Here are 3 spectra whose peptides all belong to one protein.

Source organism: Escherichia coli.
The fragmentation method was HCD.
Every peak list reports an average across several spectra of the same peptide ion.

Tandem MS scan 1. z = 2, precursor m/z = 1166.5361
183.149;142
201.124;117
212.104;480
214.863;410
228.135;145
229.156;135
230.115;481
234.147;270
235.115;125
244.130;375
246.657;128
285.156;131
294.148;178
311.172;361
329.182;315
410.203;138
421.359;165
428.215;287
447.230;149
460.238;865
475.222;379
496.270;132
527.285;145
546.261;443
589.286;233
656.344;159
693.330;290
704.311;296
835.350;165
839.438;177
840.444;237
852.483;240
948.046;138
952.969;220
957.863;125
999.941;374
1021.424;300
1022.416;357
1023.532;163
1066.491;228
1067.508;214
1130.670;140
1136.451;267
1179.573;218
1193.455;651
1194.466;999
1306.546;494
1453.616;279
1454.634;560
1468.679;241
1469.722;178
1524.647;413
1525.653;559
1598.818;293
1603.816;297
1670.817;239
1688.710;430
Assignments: 234.147 is y2 | 460.238 is y4 | 589.286 is y5 | 704.311 is y6 | 835.350 is y7 | 1021.424 is y9 | 1136.451 is y10 | 1193.455 is y11 | 1306.546 is y12 | 1453.616 is y13 | 1524.647 is y14 | 656.344 is b12^2 | 999.941 is y18-17^2 | 428.215 is b4-17 | 1179.573 is b11-17 | 311.172 is internal-QTV-18 | 329.182 is internal-QTV | 1022.416 is y9 iso1 | 1525.653 is y14 iso1
Candidates: {"TSKQTVYAFLGDGEMDEPESK": 0.99}

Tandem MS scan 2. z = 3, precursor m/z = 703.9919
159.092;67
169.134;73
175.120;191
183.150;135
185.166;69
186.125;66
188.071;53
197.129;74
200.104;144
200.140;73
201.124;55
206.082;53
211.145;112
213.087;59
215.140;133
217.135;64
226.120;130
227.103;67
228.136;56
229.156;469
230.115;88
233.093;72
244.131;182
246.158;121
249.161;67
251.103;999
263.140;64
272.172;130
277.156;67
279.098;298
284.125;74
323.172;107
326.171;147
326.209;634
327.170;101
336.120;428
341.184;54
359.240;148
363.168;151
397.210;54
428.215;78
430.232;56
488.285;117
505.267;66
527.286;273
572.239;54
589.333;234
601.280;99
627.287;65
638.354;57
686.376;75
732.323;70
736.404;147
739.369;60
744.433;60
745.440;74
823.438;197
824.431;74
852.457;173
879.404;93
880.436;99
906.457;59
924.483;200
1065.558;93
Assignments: 175.120 is y1 | 246.158 is y2 | 359.240 is y3 | 488.285 is y4 | 589.333 is y5 | 736.404 is y6 | 823.438 is y7 | 924.483 is y8 | 279.098 is b2 | 336.120 is b3 | 251.103 is a2 | 226.120 is internal-VGS-18 | 244.131 is internal-VGS | 824.431 is y7 iso1
Candidates: {"DYGVGSD(co2)VYSVTSFTELAR": 0.99}

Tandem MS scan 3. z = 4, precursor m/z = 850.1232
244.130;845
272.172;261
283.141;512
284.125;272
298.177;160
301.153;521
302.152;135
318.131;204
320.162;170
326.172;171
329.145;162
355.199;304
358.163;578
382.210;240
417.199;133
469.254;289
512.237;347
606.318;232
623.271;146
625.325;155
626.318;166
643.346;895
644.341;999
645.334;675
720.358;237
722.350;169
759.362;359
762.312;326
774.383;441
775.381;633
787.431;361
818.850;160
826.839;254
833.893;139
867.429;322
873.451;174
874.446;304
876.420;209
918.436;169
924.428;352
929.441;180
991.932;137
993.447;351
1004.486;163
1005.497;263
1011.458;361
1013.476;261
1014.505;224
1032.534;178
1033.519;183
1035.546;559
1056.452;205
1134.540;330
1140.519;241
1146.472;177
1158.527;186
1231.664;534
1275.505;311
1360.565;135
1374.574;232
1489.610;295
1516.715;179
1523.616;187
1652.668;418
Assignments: 469.254 is y3 | 606.318 is y4 | 720.358 is y5 | 867.429 is y6 | 1275.505 is y7 | 1374.574 is y8 | 1489.610 is y9 | 1652.668 is y10 | 826.839 is y10^2 | 1056.452 is y15^2 | 358.163 is b3 | 722.350 is b7 | 924.428 is b9 | 1011.458 is b10 | 1158.527 is b11 | 993.447 is b10-18 | 1140.519 is b11-18
Candidates: {"DLELGGHMASFQSSATIYDVC(gsh)FNHFFR": 0.99}

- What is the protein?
  Pyruvate dehydrogenase E1 component (aceE, P0AFG8).

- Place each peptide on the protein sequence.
  DLELGGHMASFQSSATIYDVCFNHFFR (101-127), TSKQTVYAFLGDGEMDEPESK (220-240), DYGVGSDVYSVTSFTELAR (749-767).

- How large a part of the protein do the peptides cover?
  67 of 887 residues, which is 8%.